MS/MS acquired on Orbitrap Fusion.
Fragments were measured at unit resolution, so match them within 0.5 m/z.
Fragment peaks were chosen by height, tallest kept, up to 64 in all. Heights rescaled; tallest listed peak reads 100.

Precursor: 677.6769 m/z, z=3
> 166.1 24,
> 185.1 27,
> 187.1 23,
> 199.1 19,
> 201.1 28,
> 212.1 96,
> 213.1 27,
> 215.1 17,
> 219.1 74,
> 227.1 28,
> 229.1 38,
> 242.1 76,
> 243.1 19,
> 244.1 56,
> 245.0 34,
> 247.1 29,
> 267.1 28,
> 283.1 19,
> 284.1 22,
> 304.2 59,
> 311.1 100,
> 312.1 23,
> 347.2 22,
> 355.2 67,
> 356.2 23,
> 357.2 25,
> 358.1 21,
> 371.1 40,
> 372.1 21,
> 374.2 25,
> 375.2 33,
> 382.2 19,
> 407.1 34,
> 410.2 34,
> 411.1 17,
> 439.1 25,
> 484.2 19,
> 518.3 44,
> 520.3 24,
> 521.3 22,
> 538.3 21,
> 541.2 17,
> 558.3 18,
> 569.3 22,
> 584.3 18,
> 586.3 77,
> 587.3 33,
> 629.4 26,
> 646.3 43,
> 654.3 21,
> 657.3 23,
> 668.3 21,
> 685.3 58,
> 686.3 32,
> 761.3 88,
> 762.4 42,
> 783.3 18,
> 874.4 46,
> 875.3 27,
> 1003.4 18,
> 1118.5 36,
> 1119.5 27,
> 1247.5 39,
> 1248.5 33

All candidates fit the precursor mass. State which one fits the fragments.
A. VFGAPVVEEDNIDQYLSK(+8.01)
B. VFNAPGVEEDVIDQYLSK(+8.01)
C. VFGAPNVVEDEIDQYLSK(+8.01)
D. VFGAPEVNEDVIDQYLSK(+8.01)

C

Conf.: 0.99
Fragment annotation:
mz,ion
761.3,y6
586.3,b6
242.1,y2
219.1,a2
355.2,y3
304.2,b3
685.3,b7
874.4,y7
518.3,y4
646.3,y5
762.4,y6 M+1
1247.5,y10
229.1,b2-H2O
1118.5,y9
375.2,b4
587.3,b6 M+1
1248.5,y10 M+1
686.3,b7 M+1
247.1,b2
1119.5,y9 M+1
875.3,y7 M+1
629.4,y5-NH3
357.2,b4-H2O
356.2,y3 M+1
657.3,a7
569.3,b6-NH3
347.2,a4
668.3,b7-NH3
1003.4,y8
558.3,a6